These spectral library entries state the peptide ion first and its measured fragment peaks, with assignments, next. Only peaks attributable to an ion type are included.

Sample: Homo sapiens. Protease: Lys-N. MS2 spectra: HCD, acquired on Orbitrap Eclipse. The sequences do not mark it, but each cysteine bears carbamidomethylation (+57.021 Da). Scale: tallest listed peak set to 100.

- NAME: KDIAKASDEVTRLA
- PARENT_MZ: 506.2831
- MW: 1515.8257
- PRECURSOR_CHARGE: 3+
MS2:
226.120:21 [b2-H2O]
227.102:38 [b2-NH3]
244.129:41 [b2]
406.706:18 [b8-NH3 2+]
460.287:84 [y4]
500.607:31 [precursor-NH3 3+]
545.297:33 [y10 2+]
556.348:21 [b5]
559.358:79 [y5]
580.817:61 [y11 2+]
670.379:24 [y6-H2O]
686.370:33 [y13-NH3 2+]
688.398:76 [y6]
694.876:78 [y13 2+]
803.422:63 [y7]
890.448:91 [y8]
961.496:100 [y9]
Reliability: firm, 99%